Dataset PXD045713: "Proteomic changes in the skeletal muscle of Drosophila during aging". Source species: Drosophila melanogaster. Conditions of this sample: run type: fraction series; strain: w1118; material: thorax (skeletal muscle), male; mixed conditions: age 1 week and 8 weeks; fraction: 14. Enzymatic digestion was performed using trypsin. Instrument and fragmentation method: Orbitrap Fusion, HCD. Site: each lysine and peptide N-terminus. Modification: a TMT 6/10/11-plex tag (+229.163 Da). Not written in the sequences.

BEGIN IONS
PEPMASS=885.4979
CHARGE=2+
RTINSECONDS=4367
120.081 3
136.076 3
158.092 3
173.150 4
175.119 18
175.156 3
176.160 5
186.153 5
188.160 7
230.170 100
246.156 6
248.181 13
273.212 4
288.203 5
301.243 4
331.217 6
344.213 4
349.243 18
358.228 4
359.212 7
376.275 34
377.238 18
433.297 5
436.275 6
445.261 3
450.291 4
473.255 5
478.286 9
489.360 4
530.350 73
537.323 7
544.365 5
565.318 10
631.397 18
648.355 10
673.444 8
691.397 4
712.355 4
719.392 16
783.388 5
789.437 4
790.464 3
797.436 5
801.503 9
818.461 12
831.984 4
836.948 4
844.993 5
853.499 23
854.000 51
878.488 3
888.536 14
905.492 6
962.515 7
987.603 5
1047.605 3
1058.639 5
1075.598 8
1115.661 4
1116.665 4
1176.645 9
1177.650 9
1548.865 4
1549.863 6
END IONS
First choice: FTSM[Oxidation]AVSGLTPGK [near certain, 99%]
Modified residues: oxidation on M4; Chemical formula: C73[13C]8H134N16[15N]2O23S; Calculated monoisotopic mass: 1768.9799 Da; Source protein: Bent, isoform F (bt, D1YSG0); Residues: 7891-7903; Species: Drosophila melanogaster; Precursor neutral mass: 1768.981 Da
What each peak is:
230.170: tag ion
530.350: y3
376.275: y1
853.499: prec-CH4SO²⁺
349.243: a1
377.238: b1
631.397: y4
719.392: b5-CH4SO
888.536: y7
818.461: b6-CH4SO
648.355: b4-CH4SO
565.318: b3
478.286: b2
1177.650: b10-CH4SO isotope
1176.645: b10-CH4SO
801.503: y6
1075.598: b9-CH4SO
962.515: b8-CH4SO
537.323: a3
905.492: b7-CH4SO
987.603: y8
1058.639: y9
433.297: y2
783.388: b5
450.291: a2
712.355: b4
120.081: imm. F